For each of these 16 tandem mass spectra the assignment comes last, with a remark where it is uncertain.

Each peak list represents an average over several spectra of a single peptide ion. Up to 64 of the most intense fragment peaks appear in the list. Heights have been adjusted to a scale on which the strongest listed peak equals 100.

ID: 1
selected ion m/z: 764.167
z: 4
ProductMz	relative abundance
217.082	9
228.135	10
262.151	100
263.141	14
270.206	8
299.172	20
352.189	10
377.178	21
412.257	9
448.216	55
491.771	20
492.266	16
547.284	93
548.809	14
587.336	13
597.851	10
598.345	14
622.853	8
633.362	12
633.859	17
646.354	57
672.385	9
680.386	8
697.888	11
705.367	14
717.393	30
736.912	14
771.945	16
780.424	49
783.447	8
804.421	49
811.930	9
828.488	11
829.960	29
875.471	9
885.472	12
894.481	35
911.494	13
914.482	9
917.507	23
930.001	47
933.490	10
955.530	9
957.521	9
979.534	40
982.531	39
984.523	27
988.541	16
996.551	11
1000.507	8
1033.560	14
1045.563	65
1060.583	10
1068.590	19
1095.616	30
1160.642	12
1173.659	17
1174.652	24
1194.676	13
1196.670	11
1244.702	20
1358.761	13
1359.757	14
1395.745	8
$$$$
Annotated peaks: 262.15 (y2+ +SR) | 377.18 (y3+ +D) | 448.22 (y4+ +A) | 547.28 (y5+ +V) | 646.35 (y6+ +V) | 717.39 (y7+ +A) | 804.42 (y8+ +S) | 917.51 (y9+ +L) | 988.54 (y10+ +A) | 1045.56 (y11+ +G) | 1173.66 (y12+ +K) | 587.34 (y12++) | 1244.70 (y13+ +A) | 622.85 (y13++) | 672.39 (y14++ +V) | 736.91 (y15++ +E) | 780.42 (y16++ +S) | 829.96 (y17++ +V) | 894.48 (y18++ +E) | 930.00 (y19++ +A) | 979.53 (y20++ +V) | 492.27 (b9++) | 548.81 (b10++ +I) | 598.35 (b11++ +V) | 633.86 (b12++ +A) | 1395.75 (b13+ +E) | 1033.56 (b20++) | 885.47 (y18-H2O++) | 996.55 (b19-NH3++) | 1060.58 (b21-NH3++) | 1160.64 (b23-NH3++) | 217.08 (internal SE) | 412.26 (internal QAIV) | 1174.65 (y12+ iso1)
Best hit: ALN[+0.9840]LQDKQAIVAEVSEVAKGALSAVVADSR, 55% / ALNLQDKQ[+0.9840]AIVAEVSEVAKGALSAVVADSR, 30% / ALNLQ[+0.9840]DKQAIVAEVSEVAKGALSAVVADSR, 10%
Localization is not certain.

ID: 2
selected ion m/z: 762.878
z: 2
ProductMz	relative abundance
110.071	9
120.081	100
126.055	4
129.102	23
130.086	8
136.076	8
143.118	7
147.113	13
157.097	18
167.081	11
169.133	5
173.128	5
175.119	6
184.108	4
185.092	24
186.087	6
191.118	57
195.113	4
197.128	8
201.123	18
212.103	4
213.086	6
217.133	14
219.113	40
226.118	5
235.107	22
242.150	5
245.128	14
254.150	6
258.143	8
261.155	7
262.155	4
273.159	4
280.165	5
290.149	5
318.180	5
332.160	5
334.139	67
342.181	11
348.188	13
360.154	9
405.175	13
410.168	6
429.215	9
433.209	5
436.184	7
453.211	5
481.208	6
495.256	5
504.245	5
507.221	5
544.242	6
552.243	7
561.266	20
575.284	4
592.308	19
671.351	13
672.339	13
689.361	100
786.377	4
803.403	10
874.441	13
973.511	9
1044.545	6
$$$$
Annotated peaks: 147.11 (y1+ +K) | 261.16 (y2+ +N) | 348.19 (y3+ +S) | 495.26 (y4+ +F) | 592.31 (y5+ +P) | 689.36 (y6+ +P) | 803.40 (y7+ +N) | 874.44 (y8+ +A) | 973.51 (y9+ +V) | 1044.55 (y10+ +A) | 219.11 (b2+ +AF) | 334.14 (b3+ +D) | 481.21 (b4+ +F) | 552.24 (b5+ +A) | 129.10 (y1-H2O+) | 130.09 (y1-NH3+) | 575.28 (y5-NH3+) | 671.35 (y6-H2O+) | 672.34 (y6-NH3+) | 786.38 (y7-NH3+) | 429.22 (y8-NH3++) | 191.12 (a2+) | 453.21 (a4+) | 184.11 (internal NP-CO) | 186.09 (internal AN) | 195.11 (internal PP) | 212.10 (internal NP) | 217.13 (internal PF-CO) | 235.11 (internal FS) | 242.15 (internal AVA) | 245.13 (internal PF) | 318.18 (internal FAV) | 332.16 (internal PFS) | 342.18 (internal PPF) | 410.17 (internal FDF) | 433.21 (internal DFAV) | 120.08 (imm F)
Best hit: AFDFAVANPPFSNK, 99%
Backbone bonds with an ion: 12 of 13

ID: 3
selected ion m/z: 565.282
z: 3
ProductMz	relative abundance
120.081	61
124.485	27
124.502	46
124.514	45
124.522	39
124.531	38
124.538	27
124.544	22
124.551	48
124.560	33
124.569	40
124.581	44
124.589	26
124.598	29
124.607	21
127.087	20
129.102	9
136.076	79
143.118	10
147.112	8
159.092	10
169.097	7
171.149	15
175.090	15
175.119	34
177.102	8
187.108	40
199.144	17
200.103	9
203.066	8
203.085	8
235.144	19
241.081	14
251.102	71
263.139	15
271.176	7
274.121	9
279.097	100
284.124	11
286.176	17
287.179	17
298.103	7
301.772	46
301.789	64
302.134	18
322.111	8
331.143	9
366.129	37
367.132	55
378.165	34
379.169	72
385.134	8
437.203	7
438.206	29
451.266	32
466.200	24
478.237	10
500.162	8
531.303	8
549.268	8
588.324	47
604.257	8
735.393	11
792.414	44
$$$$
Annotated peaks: 175.12 (y1+ +R) | 531.30 (y4+ +GIW) | 588.32 (y5+ +G) | 735.39 (y6+ +F) | 792.41 (y7+ +G) | 203.09 (b2+ +AM) | 331.14 (b3+ +Q) | 604.26 (b6+ +MAA) | 175.09 (a2+) | 120.08 (imm F) | 159.09 (imm W)
Best hit: AMQMAAVAQGFGGIWR, 90%
Backbone bonds with an ion: 8 of 15

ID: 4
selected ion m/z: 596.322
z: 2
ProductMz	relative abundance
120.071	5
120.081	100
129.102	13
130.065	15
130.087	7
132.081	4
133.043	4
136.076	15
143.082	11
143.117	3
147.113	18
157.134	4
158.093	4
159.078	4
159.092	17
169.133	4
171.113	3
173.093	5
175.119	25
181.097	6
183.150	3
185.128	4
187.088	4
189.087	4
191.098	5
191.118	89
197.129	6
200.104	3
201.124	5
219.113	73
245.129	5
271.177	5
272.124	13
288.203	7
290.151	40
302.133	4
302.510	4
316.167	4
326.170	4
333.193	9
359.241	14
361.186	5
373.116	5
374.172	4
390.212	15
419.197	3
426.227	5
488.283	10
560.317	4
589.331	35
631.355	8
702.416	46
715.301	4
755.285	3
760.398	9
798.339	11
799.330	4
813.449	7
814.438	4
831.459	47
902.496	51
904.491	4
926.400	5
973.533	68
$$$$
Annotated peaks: 175.12 (y1+ +R) | 288.20 (y2+ +L) | 359.24 (y3+ +A) | 488.28 (y4+ +E) | 589.33 (y5+ +T) | 702.42 (y6+ +L) | 831.46 (y7+ +E) | 902.50 (y8+ +A) | 973.53 (y9+ +A) | 219.11 (b2+ +AF) | 290.15 (b3+ +A) | 361.19 (b4+ +A) | 158.09 (y1-NH3+) | 271.18 (y2-NH3+) | 813.45 (y7-H2O+) | 814.44 (y7-NH3+) | 191.12 (a2+) | 333.19 (a4+) | 143.08 (internal AA) | 157.13 (internal AL-CO) | 185.13 (internal AL) | 272.12 (internal AAE) | 302.13 (internal TEA) | 419.20 (internal FAAE) | 120.08 (imm F)
Best hit: AFAAELTEALR, 99%
Backbone bonds with an ion: 9 of 10

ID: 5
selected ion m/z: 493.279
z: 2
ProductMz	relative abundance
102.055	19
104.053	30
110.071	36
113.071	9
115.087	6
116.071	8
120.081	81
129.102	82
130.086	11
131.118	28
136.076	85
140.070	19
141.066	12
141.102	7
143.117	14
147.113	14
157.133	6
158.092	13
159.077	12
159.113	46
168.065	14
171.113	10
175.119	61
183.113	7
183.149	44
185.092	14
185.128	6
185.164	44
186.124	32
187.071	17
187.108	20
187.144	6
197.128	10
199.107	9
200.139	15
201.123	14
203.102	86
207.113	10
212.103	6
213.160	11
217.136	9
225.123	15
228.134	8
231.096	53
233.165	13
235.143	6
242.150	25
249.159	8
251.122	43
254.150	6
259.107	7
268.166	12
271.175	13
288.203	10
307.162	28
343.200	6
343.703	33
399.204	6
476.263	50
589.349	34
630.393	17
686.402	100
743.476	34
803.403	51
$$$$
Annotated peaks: 175.12 (y1+ +R) | 288.20 (y2+ +I) | 476.26 (y4+ +GM) | 589.35 (y5+ +L) | 686.40 (y6+ +P) | 343.70 (y6++) | 187.07 (b2+ +AD) | 158.09 (y1-NH3+) | 271.18 (y2-NH3+) | 159.08 (a2+) | 268.17 (internal PLG) | 399.20 (internal PLGM) | 104.05 (imm M)
Best hit: ADIPLGMIR, 99%
Backbone bonds with an ion: 6 of 8

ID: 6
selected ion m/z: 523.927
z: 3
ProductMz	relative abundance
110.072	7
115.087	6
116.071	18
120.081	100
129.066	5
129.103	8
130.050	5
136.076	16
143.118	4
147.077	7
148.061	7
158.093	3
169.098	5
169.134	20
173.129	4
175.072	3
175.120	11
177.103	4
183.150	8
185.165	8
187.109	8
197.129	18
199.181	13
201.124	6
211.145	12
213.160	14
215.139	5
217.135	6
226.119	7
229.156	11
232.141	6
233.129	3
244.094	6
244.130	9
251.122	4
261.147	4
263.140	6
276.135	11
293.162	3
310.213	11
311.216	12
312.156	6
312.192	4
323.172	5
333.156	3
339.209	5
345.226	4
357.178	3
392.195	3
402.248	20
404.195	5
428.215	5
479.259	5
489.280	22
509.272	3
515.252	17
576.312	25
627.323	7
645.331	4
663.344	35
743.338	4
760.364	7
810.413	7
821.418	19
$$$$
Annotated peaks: 175.12 (y1+ +R) | 232.14 (y2+ +G) | 345.23 (y3+ +L) | 402.25 (y4+ +G) | 489.28 (y5+ +S) | 576.31 (y6+ +S) | 663.34 (y7+ +S) | 810.41 (y8+ +F) | 129.07 (b2+ +AG) | 276.14 (b3+ +F) | 404.20 (b4+ +Q) | 760.36 (b7+ +LNE) | 158.09 (y1-NH3+) | 645.33 (y7-H2O+) | 323.17 (y7-H2O++) | 743.34 (b7-NH3+) | 147.08 (internal SS-CO) | 175.07 (internal SS) | 244.09 (internal NE) | 333.16 (internal GFQ) | 357.18 (internal LNE) | 120.08 (imm F)
Best hit: AGFQLNEFSSSGLGR, 99%
Backbone bonds with an ion: 11 of 14

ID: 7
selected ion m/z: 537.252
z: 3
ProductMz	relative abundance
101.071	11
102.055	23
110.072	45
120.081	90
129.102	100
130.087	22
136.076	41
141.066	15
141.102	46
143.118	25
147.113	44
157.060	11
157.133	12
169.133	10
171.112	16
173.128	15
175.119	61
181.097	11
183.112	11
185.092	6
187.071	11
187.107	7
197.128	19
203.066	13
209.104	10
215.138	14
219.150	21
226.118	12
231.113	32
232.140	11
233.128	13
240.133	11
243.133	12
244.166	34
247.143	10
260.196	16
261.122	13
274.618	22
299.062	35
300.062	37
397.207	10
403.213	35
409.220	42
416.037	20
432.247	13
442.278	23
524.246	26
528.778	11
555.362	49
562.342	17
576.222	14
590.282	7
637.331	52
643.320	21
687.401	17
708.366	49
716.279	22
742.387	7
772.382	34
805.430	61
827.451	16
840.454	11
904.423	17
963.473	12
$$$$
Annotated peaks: 175.12 (y1+ +R) | 409.22 (y3+ +FS) | 524.25 (y4+ +D) | 637.33 (y5+ +L) | 708.37 (y6+ +A) | 805.43 (y7+ +P) | 403.21 (y7++) | 209.10 (b2+ +AH) | 576.22 (b5+ +GM[+15.9949]Y) | 716.28 (b7-H2O+) | 240.13 (internal APA) | 397.21 (internal PALD) | 110.07 (imm H) | 120.08 (imm F) | 136.08 (imm Y)
Best hit: AHGM[+15.9949]YASAPALDFSR, 99%
Backbone bonds with an ion: 8 of 14

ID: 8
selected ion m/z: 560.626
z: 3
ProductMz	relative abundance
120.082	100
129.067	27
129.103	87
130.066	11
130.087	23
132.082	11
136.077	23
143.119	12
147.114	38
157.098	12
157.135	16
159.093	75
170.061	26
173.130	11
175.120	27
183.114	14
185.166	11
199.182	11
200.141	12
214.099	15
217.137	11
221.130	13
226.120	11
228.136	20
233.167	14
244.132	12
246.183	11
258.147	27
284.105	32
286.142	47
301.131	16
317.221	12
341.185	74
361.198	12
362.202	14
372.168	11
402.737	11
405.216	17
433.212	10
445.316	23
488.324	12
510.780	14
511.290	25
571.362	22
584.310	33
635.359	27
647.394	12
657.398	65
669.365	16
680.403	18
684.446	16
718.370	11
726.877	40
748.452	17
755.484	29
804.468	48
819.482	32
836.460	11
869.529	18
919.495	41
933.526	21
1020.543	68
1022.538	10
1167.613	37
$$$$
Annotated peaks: 147.11 (y1+ +K) | 246.18 (y2+ +V) | 317.22 (y3+ +A) | 445.32 (y4+ +K) | 657.40 (y6+ +PD) | 804.47 (y7+ +F) | 402.74 (y7++) | 919.50 (y8+ +D) | 1020.54 (y9+ +T) | 510.78 (y9++) | 1167.61 (y10+ +F) | 584.31 (y10++) | 669.37 (y12++ +GL) | 726.88 (y13++ +N[+0.9840]) | 129.07 (b2+ +AG) | 228.14 (b3+ +V) | 129.10 (y1-H2O+) | 130.09 (y1-NH3+) | 718.37 (y13-NH3++) | 200.14 (a3+) | 157.10 (internal GV) | 244.13 (internal DK) | 286.14 (internal N[+0.9840]GL) | 341.19 (internal PDK) | 433.21 (internal N[+0.9840]GLF) | 511.29 (internal PDKAV) | 120.08 (imm F)
Best hit: AGVN[+0.9840]GLFTDFPDKAVK, 99%
Backbone bonds with an ion: 12 of 15

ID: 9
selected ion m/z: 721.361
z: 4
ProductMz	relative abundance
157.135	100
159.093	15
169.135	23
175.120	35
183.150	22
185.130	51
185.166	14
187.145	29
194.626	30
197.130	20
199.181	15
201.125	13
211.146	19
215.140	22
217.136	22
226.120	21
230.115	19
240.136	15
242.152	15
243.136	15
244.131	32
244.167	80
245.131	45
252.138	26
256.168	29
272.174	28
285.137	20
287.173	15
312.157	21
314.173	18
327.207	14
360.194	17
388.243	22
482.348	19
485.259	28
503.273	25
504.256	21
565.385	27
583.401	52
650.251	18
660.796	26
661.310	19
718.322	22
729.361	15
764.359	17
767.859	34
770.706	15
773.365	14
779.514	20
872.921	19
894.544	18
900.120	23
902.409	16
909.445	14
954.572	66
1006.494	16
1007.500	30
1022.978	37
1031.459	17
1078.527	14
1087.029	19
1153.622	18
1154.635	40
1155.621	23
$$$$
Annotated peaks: 175.12 (y1+ +R) | 388.24 (y3+ +GR) | 194.63 (y3++) | 503.27 (y4+ +N[+0.9840]) | 252.14 (y4++) | 718.32 (y12++) | 767.86 (y13++ +V) | 872.92 (y15++ +PL) | 1022.98 (y18++ +GEN) | 1087.03 (y19++ +K) | 770.71 (y20+++ +H) | 900.12 (y24+++) | 185.13 (b2+ +AI) | 256.17 (b3+ +A) | 327.21 (b4+ +A) | 485.26 (y4-H2O+) | 157.14 (a2+) | 242.15 (internal AAV)
Best hit: AIAAVFHKGENPLVDSYSAFFDN[+0.9840]GRR, 99%
Backbone bonds with an ion: 12 of 25

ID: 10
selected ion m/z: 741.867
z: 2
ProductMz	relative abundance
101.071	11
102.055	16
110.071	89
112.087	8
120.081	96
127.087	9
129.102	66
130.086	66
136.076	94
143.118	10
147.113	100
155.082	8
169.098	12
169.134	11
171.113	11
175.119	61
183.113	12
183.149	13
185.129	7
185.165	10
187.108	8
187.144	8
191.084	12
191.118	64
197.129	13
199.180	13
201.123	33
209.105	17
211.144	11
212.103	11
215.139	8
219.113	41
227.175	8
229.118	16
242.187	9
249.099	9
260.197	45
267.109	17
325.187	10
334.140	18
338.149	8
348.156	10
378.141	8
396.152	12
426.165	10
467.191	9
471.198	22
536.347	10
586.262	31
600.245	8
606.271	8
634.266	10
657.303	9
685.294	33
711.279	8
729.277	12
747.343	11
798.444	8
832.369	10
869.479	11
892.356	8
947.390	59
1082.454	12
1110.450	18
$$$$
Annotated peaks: 147.11 (y1+ +K) | 260.20 (y2+ +L) | 536.35 (y4+ +YL) | 798.44 (y6+ +FD) | 869.48 (y7+ +A) | 219.11 (b2+ +AF) | 348.16 (b3+ +E) | 685.29 (b6+ +EHA) | 832.37 (b7+ +F) | 947.39 (b8+ +D) | 1110.45 (b9+ +Y) | 129.10 (y1-H2O+) | 130.09 (y1-NH3+) | 242.19 (y2-H2O+) | 191.12 (a2+) | 657.30 (a6+) | 1082.45 (a9+) | 199.18 (internal LL-CO) | 209.11 (internal HA) | 227.18 (internal LL) | 249.10 (internal EH-H2O) | 267.11 (internal EH) | 334.14 (internal AFD) | 338.15 (internal EHA) | 378.14 (internal EEH-H2O) | 396.15 (internal EEH) | 426.17 (internal FDY) | 467.19 (internal EEHA) | 471.20 (internal HAFD) | 102.06 (imm E) | 110.07 (imm H) | 120.08 (imm F) | 136.08 (imm Y)
Best hit: AFEEHAFDYLLK, 99%
Backbone bonds with an ion: 9 of 11

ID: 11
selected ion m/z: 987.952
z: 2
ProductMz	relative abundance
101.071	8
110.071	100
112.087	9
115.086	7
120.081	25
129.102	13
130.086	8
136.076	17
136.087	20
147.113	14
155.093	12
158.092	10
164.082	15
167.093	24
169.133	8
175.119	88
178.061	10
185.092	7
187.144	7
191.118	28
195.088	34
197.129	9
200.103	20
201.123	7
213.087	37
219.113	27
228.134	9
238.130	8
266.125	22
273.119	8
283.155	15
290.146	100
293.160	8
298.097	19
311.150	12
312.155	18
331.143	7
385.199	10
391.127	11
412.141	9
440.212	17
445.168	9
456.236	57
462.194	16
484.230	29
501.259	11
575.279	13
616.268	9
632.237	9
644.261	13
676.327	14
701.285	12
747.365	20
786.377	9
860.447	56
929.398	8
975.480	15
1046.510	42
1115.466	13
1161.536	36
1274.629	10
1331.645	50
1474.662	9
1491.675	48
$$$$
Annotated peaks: 175.12 (y1+ +R) | 462.19 (y4+ +GDD) | 575.28 (y5+ +L) | 676.33 (y6+ +T) | 747.37 (y7+ +A) | 860.45 (y8+ +I) | 975.48 (y9+ +D) | 1046.51 (y10+ +A) | 1161.54 (y11+ +D) | 1274.63 (y12+ +I) | 1331.65 (y13+ +G) | 1491.68 (y14+ +C[+57.0215]) | 219.11 (b2+ +AF) | 484.23 (b5+ +AGH) | 644.26 (b6+ +C[+57.0215]) | 701.29 (b7+ +G) | 929.40 (b9+ +ID) | 1115.47 (b11+ +AD) | 158.09 (y1-NH3+) | 273.12 (y2-NH3+) | 445.17 (y4-NH3+) | 1474.66 (y14-NH3+) | 191.12 (a2+) | 456.24 (a5+) | 616.27 (a6+) | 167.09 (internal GH-CO) | 195.09 (internal GH) | 266.13 (internal AGH) | 298.10 (internal HC[+57.0215]) | 331.14 (internal C[+57.0215]GI) | 412.14 (internal GHC[+57.0215]G) | 110.07 (imm H) | 112.09 (imm R-NH3) | 120.08 (imm F)
Best hit: AFAGHC[+57.0215]GIDADIATLGDDR, 99%
Backbone bonds with an ion: 13 of 18

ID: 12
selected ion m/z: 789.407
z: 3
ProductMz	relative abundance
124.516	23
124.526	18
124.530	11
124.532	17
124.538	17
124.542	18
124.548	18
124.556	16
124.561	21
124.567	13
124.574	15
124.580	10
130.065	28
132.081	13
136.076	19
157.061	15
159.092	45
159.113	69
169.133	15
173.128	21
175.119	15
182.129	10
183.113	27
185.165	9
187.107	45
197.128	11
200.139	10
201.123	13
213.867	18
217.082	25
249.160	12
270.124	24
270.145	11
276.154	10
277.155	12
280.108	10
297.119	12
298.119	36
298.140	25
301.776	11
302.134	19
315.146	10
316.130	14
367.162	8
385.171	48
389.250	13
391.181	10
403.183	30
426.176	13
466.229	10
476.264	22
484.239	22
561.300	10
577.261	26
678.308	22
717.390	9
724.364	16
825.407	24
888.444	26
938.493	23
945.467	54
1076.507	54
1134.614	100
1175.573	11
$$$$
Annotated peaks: 276.15 (y2+ +EK) | 391.18 (y3+ +D) | 577.26 (y4+ +W) | 678.31 (y5+ +T) | 888.44 (y7+ +PL) | 945.47 (y8+ +G) | 1076.51 (y9+ +M) | 1175.57 (y10+ +V) | 200.14 (b2+ +AK) | 182.13 (b2-H2O+) | 183.11 (b2-NH3+) | 302.13 (internal SVD) | 403.18 (internal SVDT) | 136.08 (imm Y) | 159.09 (imm W)
Best hit: AKYLKANSVDTVMGPLTWDEK, 90%
Backbone bonds with an ion: 9 of 20

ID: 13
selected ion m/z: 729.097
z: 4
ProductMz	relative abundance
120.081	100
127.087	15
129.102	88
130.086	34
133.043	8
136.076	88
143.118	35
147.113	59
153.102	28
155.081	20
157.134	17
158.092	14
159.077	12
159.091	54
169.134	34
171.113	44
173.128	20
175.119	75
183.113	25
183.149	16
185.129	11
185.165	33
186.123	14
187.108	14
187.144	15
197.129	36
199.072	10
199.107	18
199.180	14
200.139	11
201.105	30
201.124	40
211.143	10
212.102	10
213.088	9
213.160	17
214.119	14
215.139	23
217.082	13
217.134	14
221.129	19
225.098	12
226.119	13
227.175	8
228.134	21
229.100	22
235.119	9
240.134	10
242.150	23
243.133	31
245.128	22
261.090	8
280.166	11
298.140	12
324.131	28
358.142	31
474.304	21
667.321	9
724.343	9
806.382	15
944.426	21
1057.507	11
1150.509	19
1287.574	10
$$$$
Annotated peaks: 175.12 (y1+ +R) | 474.30 (y4+ +VIS) | 806.38 (y7+ +GC[+57.0215]D) | 1150.51 (y10+ +SEQ) | 1287.57 (y11+ +H) | 324.13 (b3+ +ADH) | 667.32 (b6+ +PFV) | 724.34 (b7+ +G) | 944.43 (b9+ +YG) | 1057.51 (b10+ +L) | 158.09 (y1-NH3+) | 245.13 (y2-NH3+) | 159.08 (a2+) | 358.14 (internal PME) | 120.08 (imm F) | 133.04 (imm C(cam)) | 136.08 (imm Y)
Best hit: ADHPFVGYGLLPMEVHSEQGC[+57.0215]DVISR, 90%
Backbone bonds with an ion: 10 of 25

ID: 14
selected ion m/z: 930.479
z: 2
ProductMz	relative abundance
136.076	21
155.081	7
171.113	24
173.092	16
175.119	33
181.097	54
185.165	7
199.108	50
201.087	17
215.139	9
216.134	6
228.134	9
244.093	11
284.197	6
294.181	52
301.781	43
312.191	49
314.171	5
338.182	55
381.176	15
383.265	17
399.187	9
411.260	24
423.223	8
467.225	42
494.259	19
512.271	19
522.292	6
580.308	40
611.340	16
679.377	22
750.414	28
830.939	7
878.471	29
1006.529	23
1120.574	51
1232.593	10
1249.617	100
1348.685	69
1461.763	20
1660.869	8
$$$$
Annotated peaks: 175.12 (y1+ +R) | 338.18 (y2+ +Y) | 467.23 (y3+ +E) | 580.31 (y4+ +I) | 679.38 (y5+ +V) | 750.41 (y6+ +A) | 878.47 (y7+ +Q) | 1006.53 (y8+ +Q) | 1120.57 (y9+ +N) | 1249.62 (y10+ +E) | 1348.69 (y11+ +V) | 1461.76 (y12+ +L) | 201.09 (b2+ +AE) | 399.19 (b4+ +PT) | 512.27 (b5+ +L) | 611.34 (b6+ +V) | 1232.59 (y10-NH3+) | 381.18 (b4-H2O+) | 494.26 (b5-H2O+) | 173.09 (a2+) | 171.11 (internal AV) | 181.10 (internal PT-H2O) | 199.11 (internal PT) | 215.14 (internal TL) | 244.09 (internal EN) | 284.20 (internal AVI) | 294.18 (internal PTL-H2O) | 312.19 (internal PTL) | 411.26 (internal PTLV) | 136.08 (imm Y)
Best hit: AEPTLVENQQAVIEYR, 99%
Backbone bonds with an ion: 13 of 15

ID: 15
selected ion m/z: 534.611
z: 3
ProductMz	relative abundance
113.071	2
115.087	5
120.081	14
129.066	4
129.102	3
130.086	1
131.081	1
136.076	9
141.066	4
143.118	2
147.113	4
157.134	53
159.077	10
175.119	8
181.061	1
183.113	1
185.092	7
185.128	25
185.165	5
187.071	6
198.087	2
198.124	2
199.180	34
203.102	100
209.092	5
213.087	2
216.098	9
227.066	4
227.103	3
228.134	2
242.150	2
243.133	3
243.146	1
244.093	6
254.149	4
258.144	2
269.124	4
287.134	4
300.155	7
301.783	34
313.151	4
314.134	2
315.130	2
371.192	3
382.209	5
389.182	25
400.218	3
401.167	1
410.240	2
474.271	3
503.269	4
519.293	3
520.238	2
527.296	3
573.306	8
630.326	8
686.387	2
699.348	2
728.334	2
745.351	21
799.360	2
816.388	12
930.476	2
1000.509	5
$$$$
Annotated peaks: 203.10 (y2+ +PS) | 185.13 (b2+ +AL) | 410.24 (b4+ +PQ) | 573.31 (b5+ +Y) | 686.39 (b6+ +L) | 1000.51 (b9+ +QDA) | 185.09 (y2-H2O+) | 313.15 (y3-H2O+) | 314.13 (y3-NH3+) | 401.17 (y4-NH3+) | 157.13 (a2+) | 131.08 (internal AS-CO) | 141.07 (internal AS-H2O) | 159.08 (internal AS) | 187.07 (internal DA) | 198.09 (internal SQ-H2O) | 216.10 (internal SQ) | 242.15 (internal LQ) | 244.09 (internal QD) | 269.12 (internal ASQ-H2O) | 287.13 (internal ASQ) | 300.16 (internal DAL) | 315.13 (internal QDA) | 371.19 (internal DALA) | 389.18 (internal PQY) | 400.22 (internal LASQ) | 520.24 (internal YLQD) | 630.33 (internal PQYLQ) | 745.35 (internal PQYLQD) | 136.08 (imm Y)
Best hit: ALPQYLQDALASQPS, 90%
Backbone bonds with an ion: 6 of 14

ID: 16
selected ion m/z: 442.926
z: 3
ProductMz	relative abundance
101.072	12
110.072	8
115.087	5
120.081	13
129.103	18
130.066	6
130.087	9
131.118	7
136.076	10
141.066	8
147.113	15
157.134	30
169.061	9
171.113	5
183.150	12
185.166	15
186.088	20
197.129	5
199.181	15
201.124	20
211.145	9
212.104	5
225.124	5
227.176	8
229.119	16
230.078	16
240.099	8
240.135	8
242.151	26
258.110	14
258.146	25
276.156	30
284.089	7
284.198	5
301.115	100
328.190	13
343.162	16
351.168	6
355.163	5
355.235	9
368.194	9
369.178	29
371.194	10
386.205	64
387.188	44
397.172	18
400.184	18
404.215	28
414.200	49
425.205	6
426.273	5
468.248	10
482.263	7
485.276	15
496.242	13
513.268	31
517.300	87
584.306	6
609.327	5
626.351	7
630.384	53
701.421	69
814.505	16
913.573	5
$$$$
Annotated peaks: 147.11 (y1+ +K) | 276.16 (y2+ +E) | 404.22 (y3+ +Q) | 517.30 (y4+ +L) | 630.38 (y5+ +L) | 701.42 (y6+ +A) | 814.51 (y7+ +I) | 913.57 (y8+ +V) | 186.09 (b2+ +AN) | 301.12 (b3+ +D) | 414.20 (b4+ +I) | 513.27 (b5+ +V) | 626.35 (b6+ +I) | 129.10 (y1-H2O+) | 130.09 (y1-NH3+) | 258.15 (y2-H2O+) | 386.21 (y3-H2O+) | 387.19 (y3-NH3+) | 169.06 (b2-NH3+) | 284.09 (b3-NH3+) | 397.17 (b4-NH3+) | 496.24 (b5-NH3+) | 609.33 (b6-NH3+) | 485.28 (a5+) | 199.18 (internal LL-CO) | 201.12 (internal DI-CO) | 227.18 (internal LL) | 229.12 (internal DI) | 230.08 (internal ND) | 240.10 (internal QE-H2O) | 242.15 (internal LQ) | 258.11 (internal QE) | 284.20 (internal VIA) | 328.19 (internal DIV) | 343.16 (internal NDI) | 355.24 (internal LLQ) | 371.19 (internal LQE) | 426.27 (internal ALLQ) | 101.07 (imm Q)
Best hit: ANDIVIALLQEK, 99%
Backbone bonds with an ion: 10 of 11

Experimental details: Sample: Escherichia coli. Fragmentation = HCD.